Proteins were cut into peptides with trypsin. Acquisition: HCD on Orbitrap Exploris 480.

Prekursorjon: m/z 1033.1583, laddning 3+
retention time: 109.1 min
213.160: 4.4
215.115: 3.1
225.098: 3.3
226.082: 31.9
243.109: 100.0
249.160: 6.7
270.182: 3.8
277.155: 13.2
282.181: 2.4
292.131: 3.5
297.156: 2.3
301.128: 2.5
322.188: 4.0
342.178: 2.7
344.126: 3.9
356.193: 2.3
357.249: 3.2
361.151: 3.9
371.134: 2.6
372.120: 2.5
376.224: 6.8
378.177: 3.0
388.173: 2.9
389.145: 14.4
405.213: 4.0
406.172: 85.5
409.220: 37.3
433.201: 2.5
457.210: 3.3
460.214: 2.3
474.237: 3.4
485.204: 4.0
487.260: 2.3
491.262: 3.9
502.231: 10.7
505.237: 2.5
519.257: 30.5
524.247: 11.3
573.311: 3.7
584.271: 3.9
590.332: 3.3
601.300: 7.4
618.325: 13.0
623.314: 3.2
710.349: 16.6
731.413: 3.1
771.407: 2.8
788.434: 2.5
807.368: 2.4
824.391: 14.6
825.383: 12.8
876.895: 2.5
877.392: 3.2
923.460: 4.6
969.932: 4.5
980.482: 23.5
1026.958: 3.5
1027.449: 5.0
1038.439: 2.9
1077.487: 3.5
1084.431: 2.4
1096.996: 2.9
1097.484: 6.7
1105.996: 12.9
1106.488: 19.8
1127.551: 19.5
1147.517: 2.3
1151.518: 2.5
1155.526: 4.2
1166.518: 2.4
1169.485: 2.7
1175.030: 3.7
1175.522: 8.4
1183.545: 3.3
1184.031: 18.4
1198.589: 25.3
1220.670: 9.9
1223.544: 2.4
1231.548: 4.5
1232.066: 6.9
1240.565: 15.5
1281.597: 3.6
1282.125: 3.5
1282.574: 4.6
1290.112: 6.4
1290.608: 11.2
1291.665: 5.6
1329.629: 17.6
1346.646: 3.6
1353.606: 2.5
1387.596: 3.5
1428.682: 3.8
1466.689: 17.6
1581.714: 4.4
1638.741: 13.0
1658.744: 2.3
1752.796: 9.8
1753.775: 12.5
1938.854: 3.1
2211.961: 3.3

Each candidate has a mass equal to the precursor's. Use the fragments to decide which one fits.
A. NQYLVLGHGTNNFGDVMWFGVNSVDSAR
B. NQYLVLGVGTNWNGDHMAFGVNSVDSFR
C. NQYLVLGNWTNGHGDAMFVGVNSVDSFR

B, peptide NQYLVLGVGTNWNGDHMAFGVNSVDSFR.

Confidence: 0.99
Annotation: 213.160 is internal LV, 215.115 is a2, 225.098 is b2-18, 226.082 is b2-17, 243.109 is b2, 249.160 is internal YL-28, 270.182 is internal VLG, 277.155 is internal YL, 292.131 is internal QY, 301.128 is internal NW, 322.188 is y2, 376.224 is internal YLV, 378.177 is a3, 389.145 is b3-17, 405.213 is internal QYL, 406.172 is b3, 409.220 is y3, 491.262 is a4, 502.231 is b4-17, 519.257 is b4, 524.247 is y4, 590.332 is a5, 601.300 is b5-17, 618.325 is b5, 623.314 is y5, 710.349 is y6, 731.413 is b6, 771.407 is b7-17, 788.434 is b7, 807.368 is y7-17, 824.391 is y7, 876.895 is y16^2, 877.392 is y16^2+i, 923.460 is y8, 969.932 is y17^2, 980.482 is y9, 1026.958 is y18^2, 1077.487 is y19^2, 1097.484 is y20-17^2, 1105.996 is y20^2, 1127.551 is y10, 1155.526 is y21^2, 1175.030 is y22-18^2, 1175.522 is y22-17^2, 1184.031 is y22^2, 1198.589 is y11, 1232.066 is y23-17^2, 1240.565 is y23^2, 1281.597 is y24-17^2, 1290.112 is y24^2, 1290.608 is y24^2+i, 1329.629 is y12, 1346.646 is y25^2, 1466.689 is y13, 1581.714 is y14, 1638.741 is y15, 1752.796 is y16, 1938.854 is y17